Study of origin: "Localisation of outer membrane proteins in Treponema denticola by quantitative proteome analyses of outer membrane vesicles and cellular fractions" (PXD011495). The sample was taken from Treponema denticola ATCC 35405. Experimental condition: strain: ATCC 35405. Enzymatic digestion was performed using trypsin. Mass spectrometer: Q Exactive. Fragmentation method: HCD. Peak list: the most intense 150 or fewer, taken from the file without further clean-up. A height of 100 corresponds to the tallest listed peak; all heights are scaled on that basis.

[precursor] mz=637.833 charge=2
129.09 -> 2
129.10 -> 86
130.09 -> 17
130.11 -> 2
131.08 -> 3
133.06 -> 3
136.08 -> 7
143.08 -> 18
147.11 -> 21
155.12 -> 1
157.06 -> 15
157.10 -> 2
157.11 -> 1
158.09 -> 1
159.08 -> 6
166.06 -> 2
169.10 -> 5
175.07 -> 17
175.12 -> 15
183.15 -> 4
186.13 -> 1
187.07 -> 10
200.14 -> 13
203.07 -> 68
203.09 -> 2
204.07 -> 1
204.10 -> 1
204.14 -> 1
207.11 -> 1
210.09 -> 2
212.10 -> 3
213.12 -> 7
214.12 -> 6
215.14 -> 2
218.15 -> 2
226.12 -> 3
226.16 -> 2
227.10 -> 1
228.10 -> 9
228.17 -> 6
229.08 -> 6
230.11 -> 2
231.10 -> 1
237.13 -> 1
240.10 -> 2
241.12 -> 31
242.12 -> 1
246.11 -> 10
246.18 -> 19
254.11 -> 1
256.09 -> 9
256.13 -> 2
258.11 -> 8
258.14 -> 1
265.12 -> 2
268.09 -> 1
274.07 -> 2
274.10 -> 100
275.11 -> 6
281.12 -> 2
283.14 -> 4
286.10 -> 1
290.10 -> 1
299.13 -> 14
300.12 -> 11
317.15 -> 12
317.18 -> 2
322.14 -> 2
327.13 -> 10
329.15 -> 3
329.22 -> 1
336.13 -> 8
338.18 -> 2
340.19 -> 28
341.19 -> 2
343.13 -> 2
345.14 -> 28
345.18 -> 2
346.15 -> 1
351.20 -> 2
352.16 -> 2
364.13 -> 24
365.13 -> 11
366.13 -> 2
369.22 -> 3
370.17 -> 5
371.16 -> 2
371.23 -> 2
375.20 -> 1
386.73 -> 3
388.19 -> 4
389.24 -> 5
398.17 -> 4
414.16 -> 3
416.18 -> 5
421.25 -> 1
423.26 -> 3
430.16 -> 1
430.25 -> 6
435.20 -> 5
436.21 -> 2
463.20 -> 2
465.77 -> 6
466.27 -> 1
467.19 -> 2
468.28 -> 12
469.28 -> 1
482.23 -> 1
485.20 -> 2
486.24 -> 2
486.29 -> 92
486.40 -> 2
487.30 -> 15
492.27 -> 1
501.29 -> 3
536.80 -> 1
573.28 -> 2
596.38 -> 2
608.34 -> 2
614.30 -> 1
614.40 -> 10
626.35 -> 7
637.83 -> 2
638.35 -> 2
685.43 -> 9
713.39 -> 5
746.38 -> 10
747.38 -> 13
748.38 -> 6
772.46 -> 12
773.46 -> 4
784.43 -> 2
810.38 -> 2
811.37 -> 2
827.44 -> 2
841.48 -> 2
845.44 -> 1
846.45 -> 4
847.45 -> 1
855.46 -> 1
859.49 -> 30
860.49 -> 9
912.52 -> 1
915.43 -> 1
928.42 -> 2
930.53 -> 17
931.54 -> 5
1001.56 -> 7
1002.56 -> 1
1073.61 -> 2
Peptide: SDAAASSAKPE(me)VK
P(correct): 90%
Alternatives: none
Monoisotopic mass: 1273.6514 Da
Matched intensity: 72%
Protein: Methionine--tRNA ligase (metG, Q73NT9)
Location: 603-615
Protein's organism: Treponema denticola
Fragment ions: 147.11 y1; 246.18 y2; 389.24 y3; 486.29 y4; 772.46 y7; 386.73 y7++; 859.49 y8; 430.25 y8++; 930.53 y9; 465.77 y9++; 1001.56 y10; 501.29 y10++; 536.80 y11++; 203.07 b2; 274.10 b3; 345.14 b4; 416.18 b5; 129.10 y1-H2O; 130.09 y1-NH3; 228.17 y2-H2O; 371.23 y3-H2O; 468.28 y4-H2O; 596.38 y5-H2O; 841.48 y8-H2O; 912.52 y9-H2O; 256.09 b3-H2O; 327.13 b4-H2O; 398.17 b5-H2O; 485.20 b6-H2O; 435.20 b10-NH3++; 175.07 a2; 246.11 a3; 317.15 a4; 637.83 prec++; 131.08 int. AS-CO; 143.08 int. AA; 159.08 int. AS; 187.07 int. DA; 200.14 int. AK; 212.10 int. AAS-H2O; 213.12 int. PE(me)-CO; 214.12 int. AAA; 226.16 int. KP; 230.11 int. AAS; 241.12 int. PE(me); 258.11 int. DAA; 329.15 int. DAAA; 340.19 int. PE(me)V; 351.20 int. KPE(me)-H2O; 369.22 int. KPE(me); 130.11 y1-H2O isotope; 204.07 b2 isotope; 242.12 int. PE(me) isotope; 275.11 b3 isotope; 341.19 int. PE(me)V isotope; 346.15 b4 isotope; 487.30 y4 isotope; 773.46 y7 isotope; 860.49 y8 isotope; 931.54 y9 isotope; 1002.56 y10 isotope